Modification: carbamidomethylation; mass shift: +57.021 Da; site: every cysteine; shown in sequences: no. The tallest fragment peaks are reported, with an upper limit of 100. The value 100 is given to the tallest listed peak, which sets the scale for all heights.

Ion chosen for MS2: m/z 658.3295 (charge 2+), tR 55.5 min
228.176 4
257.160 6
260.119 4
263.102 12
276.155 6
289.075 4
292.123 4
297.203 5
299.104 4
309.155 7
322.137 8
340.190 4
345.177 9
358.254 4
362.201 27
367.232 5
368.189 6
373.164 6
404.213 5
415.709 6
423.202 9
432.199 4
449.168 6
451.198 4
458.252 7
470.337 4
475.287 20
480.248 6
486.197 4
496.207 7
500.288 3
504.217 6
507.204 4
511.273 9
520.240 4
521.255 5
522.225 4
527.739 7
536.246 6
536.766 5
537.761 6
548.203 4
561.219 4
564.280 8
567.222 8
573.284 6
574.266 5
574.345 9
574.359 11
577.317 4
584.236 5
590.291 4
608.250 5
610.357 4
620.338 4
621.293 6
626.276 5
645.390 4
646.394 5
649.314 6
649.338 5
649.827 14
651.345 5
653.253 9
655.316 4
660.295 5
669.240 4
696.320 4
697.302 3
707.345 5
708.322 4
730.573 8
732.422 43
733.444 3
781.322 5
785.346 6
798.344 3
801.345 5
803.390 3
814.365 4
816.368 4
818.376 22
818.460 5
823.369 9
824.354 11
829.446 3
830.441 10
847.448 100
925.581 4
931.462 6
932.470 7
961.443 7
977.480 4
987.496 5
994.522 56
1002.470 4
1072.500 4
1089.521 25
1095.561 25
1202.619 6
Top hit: GYTFDSAVLNTK
Confidence: secure, 99%
Lower-ranked matches: none
Mods: none
Molecular formula: C59H90N14O20
Monoisotopic mass: 1314.6456 Da
Intensity explained: 43%
Bond coverage: 8 of 11
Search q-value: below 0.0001
Source protein: Cytosine-specific methyltransferase (SAMN05444388_111151, A0A1M5TIV0)
Position in protein: 136-147
Organism: Flavobacterium johnsoniae
Peak identities: 847.448 (y8); 994.522 (y9); 732.422 (y7); 362.201 (y3); 1095.561 (y10); 475.287 (y4); 263.102 (FD internal); 574.359 (y5); 653.253 (b6-H2O); 345.177 (y3-NH3); 823.369 (b8-H2O); 322.137 (b3); 649.314 (prec-H2O(2+)); 415.709 (y8-NH3(2+)); 584.236 (b5); 977.480 (y9-NH3); 451.198 (b4-H2O); 645.390 (y6); 829.446 (y8-H2O)

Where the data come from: Species sampled: Flavobacterium johnsoniae. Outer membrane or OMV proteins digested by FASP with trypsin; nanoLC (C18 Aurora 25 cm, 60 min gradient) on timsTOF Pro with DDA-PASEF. Sample details: medium: CYE medium. Cleavage enzyme: trypsin. The measurements were made on timsTOF Pro.